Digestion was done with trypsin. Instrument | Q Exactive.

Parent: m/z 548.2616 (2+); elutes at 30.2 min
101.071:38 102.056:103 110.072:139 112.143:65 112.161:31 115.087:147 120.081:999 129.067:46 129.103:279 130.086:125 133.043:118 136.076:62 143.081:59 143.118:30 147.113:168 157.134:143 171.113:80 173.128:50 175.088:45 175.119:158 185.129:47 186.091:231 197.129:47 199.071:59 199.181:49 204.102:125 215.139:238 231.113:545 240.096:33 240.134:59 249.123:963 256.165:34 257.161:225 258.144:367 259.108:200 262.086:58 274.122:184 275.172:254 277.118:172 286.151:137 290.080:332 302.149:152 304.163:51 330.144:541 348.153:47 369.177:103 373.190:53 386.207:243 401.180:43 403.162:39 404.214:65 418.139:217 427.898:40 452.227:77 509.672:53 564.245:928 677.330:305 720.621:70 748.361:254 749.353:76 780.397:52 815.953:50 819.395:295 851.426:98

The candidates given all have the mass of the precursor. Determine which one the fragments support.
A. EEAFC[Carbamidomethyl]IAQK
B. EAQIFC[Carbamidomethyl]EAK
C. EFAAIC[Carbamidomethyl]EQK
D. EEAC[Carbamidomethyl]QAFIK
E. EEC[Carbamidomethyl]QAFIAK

Pick C, EFAAIC[Carbamidomethyl]EQK. Matched b and y ion counts: 2 for A, 1 for B, 9 for C, 1 for D and 2 for E.

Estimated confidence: 99%
Marked peaks: y1 147.113 | y2 275.172 | y3 404.214 | y4 564.245 | y5 677.330 | y6 748.361 | y7 819.395 | b2 277.118 | b3 348.153 | y1-H2O 129.103 | y1-NH3 130.086 | y2-H2O 257.161 | y2-NH3 258.144 | y3-H2O 386.207 | b2-H2O 259.108 | b3-H2O 330.144 | b4-H2O 401.180 | a1 102.056 | a2 249.123 | internal AA-CO 115.087 | internal AA 143.081 | internal AI-CO 157.134 | internal AI 185.129 | internal AAI 256.165 | internal C[Carbamidomethyl]E-CO 262.086 | internal IC[Carbamidomethyl] 274.122 | internal C[Carbamidomethyl]E 290.080 | internal IC[Carbamidomethyl]E 403.162 | internal C[Carbamidomethyl]EQ 418.139 | immonium Q 101.071 | immonium F 120.081 | immonium C(cam) 133.043